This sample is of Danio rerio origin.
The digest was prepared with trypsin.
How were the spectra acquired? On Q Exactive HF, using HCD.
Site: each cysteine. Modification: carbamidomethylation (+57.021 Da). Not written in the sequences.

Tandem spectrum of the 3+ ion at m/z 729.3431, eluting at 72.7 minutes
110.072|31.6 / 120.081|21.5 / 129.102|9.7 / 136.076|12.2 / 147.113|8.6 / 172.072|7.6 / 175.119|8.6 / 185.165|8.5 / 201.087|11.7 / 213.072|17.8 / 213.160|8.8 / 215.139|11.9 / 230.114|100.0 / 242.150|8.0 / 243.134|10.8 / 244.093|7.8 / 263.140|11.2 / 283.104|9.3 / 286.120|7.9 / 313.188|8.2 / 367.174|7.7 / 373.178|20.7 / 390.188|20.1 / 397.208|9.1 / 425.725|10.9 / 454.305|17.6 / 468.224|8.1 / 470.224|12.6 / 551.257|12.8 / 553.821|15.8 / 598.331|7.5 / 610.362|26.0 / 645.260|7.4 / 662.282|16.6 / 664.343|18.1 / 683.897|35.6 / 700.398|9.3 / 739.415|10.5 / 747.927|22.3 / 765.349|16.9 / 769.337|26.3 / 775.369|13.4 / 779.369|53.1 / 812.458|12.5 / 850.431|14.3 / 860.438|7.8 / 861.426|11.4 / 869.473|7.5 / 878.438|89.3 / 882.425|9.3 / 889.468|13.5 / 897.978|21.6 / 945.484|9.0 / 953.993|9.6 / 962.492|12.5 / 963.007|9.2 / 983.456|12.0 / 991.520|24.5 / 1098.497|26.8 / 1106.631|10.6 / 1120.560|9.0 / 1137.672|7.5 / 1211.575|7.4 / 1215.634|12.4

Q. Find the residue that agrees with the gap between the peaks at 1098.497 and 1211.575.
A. The residue matching the gap of 113.078 is leucine or isoleucine (L/I), residue mass 113.084.

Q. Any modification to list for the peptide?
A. No, nothing to report.

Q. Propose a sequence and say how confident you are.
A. {"QAFDEAIAELDTLNEESYK": "almost certain, 99%"}

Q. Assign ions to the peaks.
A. imm(F) 120.081, y_1-H2O 129.102, imm(Y) 136.076, y_1 147.113, y_3 397.208, b_6-NH3 645.260, b_6 662.282, y_6 769.337, b_7 775.369, y_7 882.425, y_8 983.456, y_9 1098.497, y_10 1211.575

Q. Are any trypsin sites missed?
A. Missed cleavages: none.

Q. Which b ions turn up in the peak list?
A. b6 and b7.

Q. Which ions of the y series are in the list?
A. y1, y3, y6, y7, y8, y9 and y10.